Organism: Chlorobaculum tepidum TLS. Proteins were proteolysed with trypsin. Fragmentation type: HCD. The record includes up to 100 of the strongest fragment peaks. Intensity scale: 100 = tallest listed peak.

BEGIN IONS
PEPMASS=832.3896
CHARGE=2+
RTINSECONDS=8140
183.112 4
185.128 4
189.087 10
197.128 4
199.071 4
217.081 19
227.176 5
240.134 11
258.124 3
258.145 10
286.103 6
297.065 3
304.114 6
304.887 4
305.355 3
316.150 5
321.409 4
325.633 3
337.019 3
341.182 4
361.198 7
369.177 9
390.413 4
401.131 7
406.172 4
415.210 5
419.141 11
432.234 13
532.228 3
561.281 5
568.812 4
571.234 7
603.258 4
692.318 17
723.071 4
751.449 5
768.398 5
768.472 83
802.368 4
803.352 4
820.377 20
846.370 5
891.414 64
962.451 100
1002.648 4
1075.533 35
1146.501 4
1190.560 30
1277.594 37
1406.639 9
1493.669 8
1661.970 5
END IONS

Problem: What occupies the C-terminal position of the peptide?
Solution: R, that is, arginine.

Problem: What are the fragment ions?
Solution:
m/z 361.198: y2 +WR
m/z 432.234: y3 +A
m/z 561.281: y4 +E
m/z 692.318: y5 +M
m/z 820.377: y6 +Q
m/z 891.414: y7 +A
m/z 962.451: y8 +A
m/z 1075.533: y9 +I
m/z 1190.560: y10 +D
m/z 1277.594: y11 +S
m/z 1406.639: y12 +E
m/z 1493.669: y13 +S
m/z 258.145: b3 +GLS
m/z 415.210: y3-NH3
m/z 802.368: y6-H2O
m/z 803.352: y6-NH3
m/z 240.134: b3-H2O
m/z 369.177: b4-H2O
m/z 571.234: b6-H2O
m/z 185.128: internal IA
m/z 189.087: internal SE-CO
m/z 199.071: internal SE-H2O
m/z 217.081: internal SE
m/z 258.124: internal AW
m/z 286.103: internal SES-H2O
m/z 304.114: internal SES
m/z 316.150: internal SDI
m/z 419.141: internal SESD

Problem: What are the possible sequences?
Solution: GLSESDIAAQMEAWR - 99%

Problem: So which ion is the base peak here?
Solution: Ion: y8. m/z: 962.451. Corresponds to the last 8 residues (AAQMEAWR), charge 1+.

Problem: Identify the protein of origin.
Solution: Small ribosomal subunit protein bS16 (rpsP, Q8KD88), residues 88 to 102.